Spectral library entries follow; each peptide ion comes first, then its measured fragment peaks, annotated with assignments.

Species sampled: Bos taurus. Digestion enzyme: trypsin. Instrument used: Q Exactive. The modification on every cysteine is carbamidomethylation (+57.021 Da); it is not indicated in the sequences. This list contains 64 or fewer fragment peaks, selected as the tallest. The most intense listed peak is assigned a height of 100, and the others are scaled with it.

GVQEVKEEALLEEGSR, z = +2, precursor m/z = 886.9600
-----
101.072 (int. 15) imm Q
110.072 (int. 12)
112.076 (int. 13)
126.056 (int. 16)
127.040 (int. 11)
129.103 (int. 43) a2
136.076 (int. 12)
138.056 (int. 50)
147.114 (int. 10)
168.066 (int. 12)
175.120 (int. 11) y1
203.513 (int. 15)
203.518 (int. 89)
204.088 (int. 65)
210.026 (int. 15)
242.151 (int. 42)
257.126 (int. 12)
258.109 (int. 30)
285.157 (int. 28) b3
302.311 (int. 89)
347.194 (int. 11)
366.142 (int. 12)
370.210 (int. 15)
414.199 (int. 66) b4
418.231 (int. 16)
485.273 (int. 12) a5
513.268 (int. 16) b5
597.775 (int. 16)
619.988 (int. 11)
655.000 (int. 10)
690.343 (int. 25) y6
765.074 (int. 10)
767.474 (int. 12)
788.416 (int. 11)
803.427 (int. 10) y7
820.500 (int. 14)
834.475 (int. 13)
834.514 (int. 57)
838.510 (int. 42)
841.025 (int. 11)
851.516 (int. 30)
852.527 (int. 100)
859.456 (int. 12)
865.479 (int. 11)
869.530 (int. 38)
874.466 (int. 11) y8
879.155 (int. 29)
879.354 (int. 10)
882.052 (int. 11)
882.554 (int. 38)
883.751 (int. 30)
883.954 (int. 23)
884.154 (int. 13)
930.491 (int. 30)
1003.508 (int. 26) y9
1058.551 (int. 30)
1132.552 (int. 63) y10
1189.590 (int. 26)
1260.646 (int. 69) y11
1276.623 (int. 32)
1359.714 (int. 16) y12
1404.680 (int. 16)
1479.794 (int. 26)
1532.739 (int. 15)
-----
Probability: 99%

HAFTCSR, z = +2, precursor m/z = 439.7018
-----
101.006 (int. 1)
110.072 (int. 66) imm H
112.088 (int. 1) imm R-NH3
123.989 (int. 6)
125.985 (int. 5)
129.103 (int. 3)
132.978 (int. 2)
134.994 (int. 2)
136.088 (int. 4)
136.990 (int. 1)
138.067 (int. 1)
158.093 (int. 2) y1-NH3
164.083 (int. 2)
166.984 (int. 1)
168.980 (int. 1)
175.120 (int. 5) y1
181.109 (int. 27) a2
192.016 (int. 11)
193.000 (int. 6)
194.011 (int. 10)
194.995 (int. 4)
203.090 (int. 1)
203.099 (int. 2)
203.103 (int. 8)
203.108 (int. 7)
208.011 (int. 1)
209.104 (int. 34) b2
210.026 (int. 100)
211.025 (int. 2)
212.022 (int. 79)
226.021 (int. 29)
227.005 (int. 4)
228.017 (int. 23)
228.024 (int. 2)
229.001 (int. 1)
302.315 (int. 10)
338.163 (int. 6) b3-H2O
356.173 (int. 1) b3
405.156 (int. 1) y3-NH3
422.026 (int. 1)
430.697 (int. 4) precursor-H2O++
523.231 (int. 9) y4
670.300 (int. 46) y5
703.329 (int. 1)
741.301 (int. 2)
741.337 (int. 41) y6
-----
Probability: 99%

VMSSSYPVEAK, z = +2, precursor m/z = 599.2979
-----
104.054 (int. 10) imm M
107.495 (int. 4)
110.072 (int. 4)
110.097 (int. 5)
120.082 (int. 10)
129.103 (int. 6) y1-H2O
130.087 (int. 3) y1-NH3
136.076 (int. 4) imm Y
147.077 (int. 3)
147.113 (int. 5) y1
155.119 (int. 69)
165.103 (int. 7)
169.134 (int. 3) internal-PV-CO
175.120 (int. 5)
183.077 (int. 3)
183.114 (int. 3)
191.086 (int. 3) internal-MS-CO
197.129 (int. 3) internal-PV
200.104 (int. 12)
201.932 (int. 3)
201.940 (int. 7)
201.946 (int. 3)
203.122 (int. 100) a2
204.135 (int. 5)
210.026 (int. 7)
214.090 (int. 2)
218.151 (int. 9) y2
219.081 (int. 5) internal-MS
231.117 (int. 26) b2
244.094 (int. 3)
244.167 (int. 3)
276.136 (int. 5)
299.173 (int. 3)
302.310 (int. 8)
303.204 (int. 5)
318.149 (int. 4) b3
326.172 (int. 11) internal-PVE
329.183 (int. 6) y3-H2O
347.194 (int. 8) y3
397.210 (int. 5) y7++
407.158 (int. 2)
447.726 (int. 5)
503.241 (int. 2)
513.281 (int. 3)
543.316 (int. 45) y5
582.367 (int. 10)
591.817 (int. 3)
687.380 (int. 3)
706.379 (int. 12) y6
750.303 (int. 2)
751.307 (int. 4)
793.411 (int. 13) y7
880.444 (int. 18) y8
893.438 (int. 2)
894.444 (int. 5)
897.372 (int. 3)
898.375 (int. 7)
924.438 (int. 4)
931.454 (int. 2)
949.466 (int. 4) y9-H2O
967.476 (int. 88) y9
977.459 (int. 2)
997.446 (int. 8)
1098.517 (int. 12) y10
-----
Probability: 99%